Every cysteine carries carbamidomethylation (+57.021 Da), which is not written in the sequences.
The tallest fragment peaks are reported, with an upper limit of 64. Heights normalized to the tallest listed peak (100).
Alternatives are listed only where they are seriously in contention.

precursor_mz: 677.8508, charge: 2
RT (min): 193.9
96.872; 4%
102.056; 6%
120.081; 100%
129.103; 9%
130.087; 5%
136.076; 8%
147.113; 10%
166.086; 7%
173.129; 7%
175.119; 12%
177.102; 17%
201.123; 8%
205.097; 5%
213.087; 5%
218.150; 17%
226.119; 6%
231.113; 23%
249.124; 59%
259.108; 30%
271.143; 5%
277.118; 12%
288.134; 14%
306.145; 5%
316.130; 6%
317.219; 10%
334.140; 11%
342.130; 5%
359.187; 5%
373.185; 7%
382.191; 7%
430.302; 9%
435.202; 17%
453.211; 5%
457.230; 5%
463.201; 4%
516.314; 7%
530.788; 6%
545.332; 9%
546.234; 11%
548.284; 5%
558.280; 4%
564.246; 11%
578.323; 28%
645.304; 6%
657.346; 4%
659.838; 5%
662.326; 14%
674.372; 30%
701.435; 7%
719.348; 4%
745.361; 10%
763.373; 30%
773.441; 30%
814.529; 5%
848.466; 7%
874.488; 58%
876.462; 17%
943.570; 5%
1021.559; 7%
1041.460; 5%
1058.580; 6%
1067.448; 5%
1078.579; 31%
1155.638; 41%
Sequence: EFGFTVEN(+0.98)LVAK [0.98]
Molecular formula: C63H95N13O20; Calculated mass: 1353.6816 Da; Matched intensity: 60%; Cleavages seen: 10 of 11
Ion assignments: 102.06: a(1) | 120.08: Imm-F | 129.10: y(1)-H2O | 130.09: y(1)-NH3 | 147.11: y(1) | 177.10: internal-FG-CO | 201.12: y(2)-NH3 | 205.10: internal-FG | 218.15: y(2) | 249.12: a(2) | 259.11: b(2)-H2O | 277.12: b(2) | 306.15: a(3) | 316.13: b(3)-H2O | 317.22: y(3) | 334.14: b(3) | 430.30: y(4) | 453.21: internal-FGFT | 457.23: internal-VEN(+0.98)L | 463.20: b(4)-H2O | 530.79: y(10)-H2O^2 | 545.33: y(5) | 564.25: b(5)-H2O | 657.35: y(6)-NH3 | 674.37: y(6) | 773.44: y(7) | 874.49: y(8) | 1021.56: y(9) | 1078.58: y(10)

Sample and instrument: Recorded for this sample: organism: Synechococcus; treatment: cyanophage infection. For digestion, trypsin was used. Spectra were acquired by HCD fragmentation; the instrument was Q Exactive.